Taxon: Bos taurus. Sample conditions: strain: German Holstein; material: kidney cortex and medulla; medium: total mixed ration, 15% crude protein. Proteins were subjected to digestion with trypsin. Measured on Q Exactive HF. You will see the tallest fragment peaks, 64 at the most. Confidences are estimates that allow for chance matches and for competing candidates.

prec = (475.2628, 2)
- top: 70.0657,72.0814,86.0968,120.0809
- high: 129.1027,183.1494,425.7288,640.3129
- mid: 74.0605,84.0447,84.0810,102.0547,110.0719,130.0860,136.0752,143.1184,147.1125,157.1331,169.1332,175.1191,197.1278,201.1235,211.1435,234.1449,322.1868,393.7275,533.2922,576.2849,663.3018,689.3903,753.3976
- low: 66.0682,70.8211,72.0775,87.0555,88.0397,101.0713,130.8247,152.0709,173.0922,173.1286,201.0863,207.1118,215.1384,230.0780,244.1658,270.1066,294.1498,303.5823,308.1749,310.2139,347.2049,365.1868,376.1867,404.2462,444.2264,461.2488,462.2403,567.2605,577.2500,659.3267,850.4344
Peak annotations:
y1 +K: 147.1125
y2 +M[+15.9949]: 294.1498
y3 +A: 365.1868
y5 +FQ: 640.3129
y6 +L: 753.3976
y7 +P: 850.4344
y7++: 425.7288
b2 +VP: 197.1278
b3 +L: 310.2139
y1-H2O: 129.1027
y1-NH3: 130.0860
y7-CH4SO++: 393.7275
a2: 169.1332
PL-CO internal: 183.1494
PL internal: 211.1435
immonium P: 70.0657
immonium V: 72.0814
immonium Q-NH3: 84.0447
immonium K-NH3: 84.0810
immonium L/I: 86.0968
immonium Q: 101.0713
immonium F: 120.0809
Candidate: VPLFQAM[+15.9949]K
Assignment confidence: 99%
Mods: oxidation on M7
Chemical formula: C44H72N10O11S
Calculated monoisotopic mass: 948.5103 Da
Precursor error: +0.8 ppm
Share of listed intensity explained: 67%
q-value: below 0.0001
Protein: Epiplakin 1 (EPPK1, A0A3Q1LMV9)
Species: Bos taurus
Precursor neutral mass: 948.511 Da
Order taken from the database: F4-Q5